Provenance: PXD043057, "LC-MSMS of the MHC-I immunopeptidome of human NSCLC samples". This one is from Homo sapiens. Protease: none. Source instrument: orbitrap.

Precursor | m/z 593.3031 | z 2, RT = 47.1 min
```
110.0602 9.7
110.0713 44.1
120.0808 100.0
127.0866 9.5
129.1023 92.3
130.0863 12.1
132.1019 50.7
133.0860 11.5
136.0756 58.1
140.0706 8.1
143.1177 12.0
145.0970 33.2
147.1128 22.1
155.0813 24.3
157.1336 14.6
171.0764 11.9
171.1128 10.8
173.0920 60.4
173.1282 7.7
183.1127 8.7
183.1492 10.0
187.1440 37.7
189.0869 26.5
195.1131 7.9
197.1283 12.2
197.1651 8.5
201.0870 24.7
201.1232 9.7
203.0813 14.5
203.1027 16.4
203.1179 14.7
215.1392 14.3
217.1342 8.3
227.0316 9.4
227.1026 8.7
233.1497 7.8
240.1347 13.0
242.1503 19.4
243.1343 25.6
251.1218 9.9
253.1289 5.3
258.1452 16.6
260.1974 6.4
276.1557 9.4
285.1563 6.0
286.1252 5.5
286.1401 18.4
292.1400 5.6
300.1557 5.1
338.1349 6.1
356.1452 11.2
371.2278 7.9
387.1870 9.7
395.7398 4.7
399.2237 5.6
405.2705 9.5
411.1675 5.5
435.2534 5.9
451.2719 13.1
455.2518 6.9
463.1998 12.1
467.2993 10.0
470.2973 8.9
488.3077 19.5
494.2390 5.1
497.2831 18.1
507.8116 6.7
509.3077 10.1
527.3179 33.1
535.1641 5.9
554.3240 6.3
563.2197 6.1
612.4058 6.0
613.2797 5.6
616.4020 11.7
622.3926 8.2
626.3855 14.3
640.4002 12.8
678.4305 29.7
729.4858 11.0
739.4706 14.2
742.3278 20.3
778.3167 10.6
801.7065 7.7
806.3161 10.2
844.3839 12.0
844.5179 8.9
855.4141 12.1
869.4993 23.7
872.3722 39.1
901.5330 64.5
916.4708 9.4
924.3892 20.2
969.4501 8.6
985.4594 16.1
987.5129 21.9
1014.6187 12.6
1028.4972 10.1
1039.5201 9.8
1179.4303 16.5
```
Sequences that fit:
1. KEEPEELAQL, probability 90%
PTMs: none
Calculated mass: 1184.5925 Da
Precursor error: -0.7 ppm
Share of listed intensity explained: 10%
Bond coverage: 6 of 9
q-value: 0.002
Protein: Endothelial PAS domain-containing protein 1 (EPAS1, Q99814)
Species: Homo sapiens
Neutral mass: 1184.592 Da
Residues whose order the peaks leave open: K1-E2, P4-E5, A8-Q9
Interpreted peaks:
132.1019: y1
240.1347: b2-H2O
242.1503: y2-H2O
243.1343: y2-NH3
258.1452: b2
387.1870: b3
613.2797: b5
742.3278: b6
855.4141: b7